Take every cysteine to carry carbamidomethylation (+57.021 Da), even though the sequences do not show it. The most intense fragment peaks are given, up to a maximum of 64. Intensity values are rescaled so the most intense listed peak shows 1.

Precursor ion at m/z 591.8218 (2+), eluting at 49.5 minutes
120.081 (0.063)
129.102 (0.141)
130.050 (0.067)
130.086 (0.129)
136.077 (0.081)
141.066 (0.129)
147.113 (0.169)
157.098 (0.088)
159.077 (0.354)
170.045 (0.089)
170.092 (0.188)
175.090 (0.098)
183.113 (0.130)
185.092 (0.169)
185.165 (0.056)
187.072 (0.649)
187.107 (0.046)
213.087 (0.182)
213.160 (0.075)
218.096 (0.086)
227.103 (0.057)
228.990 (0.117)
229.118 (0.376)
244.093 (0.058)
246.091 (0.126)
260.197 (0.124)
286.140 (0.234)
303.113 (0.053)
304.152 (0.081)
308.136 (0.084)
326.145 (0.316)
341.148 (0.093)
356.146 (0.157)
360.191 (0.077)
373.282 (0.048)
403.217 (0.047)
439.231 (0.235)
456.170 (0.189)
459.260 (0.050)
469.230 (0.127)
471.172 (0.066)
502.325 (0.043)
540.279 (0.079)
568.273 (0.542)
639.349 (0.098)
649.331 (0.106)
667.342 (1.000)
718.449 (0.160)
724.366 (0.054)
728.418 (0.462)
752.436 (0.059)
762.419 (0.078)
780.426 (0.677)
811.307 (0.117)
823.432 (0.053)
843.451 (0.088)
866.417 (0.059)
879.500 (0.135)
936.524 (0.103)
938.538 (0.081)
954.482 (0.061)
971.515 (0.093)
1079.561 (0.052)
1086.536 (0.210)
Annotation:
- 304.152: y3 +GEV
- 403.217: y4 +V
- 326.145: b3 +TSH
- 439.231: b4 +I
- 568.273: b5 +E
- 667.342: b6 +V
- 780.426: b7 +I
- 879.500: b8 +V
- 936.524: b9 +G
- 229.118: y2-H2O
- 286.140: y3-H2O
- 308.136: b3-H2O
- 649.331: b6-H2O
- 762.419: b7-H2O
- 540.279: a5
- 639.349: a6
- 752.436: a7
ID: TSHIEVIVGEV [0.99]
Modifications: none
Formula: C52H87N13O18
Monoisotopic mass: 1181.6292 Da
Mass error: -0.1 ppm
Bonds covered: 7 of 10
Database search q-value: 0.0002
Observed mass: 1181.629 Da
Residues the ladder does not order: T1-H3, E10-V11

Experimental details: Sample conditions: organism: Metallosphaera javensis; material: whole cells; treatment: none (host monoculture). Proteins were digested with trypsin. Note that the data were acquired on Orbitrap Exploris 480 with HCD fragmentation.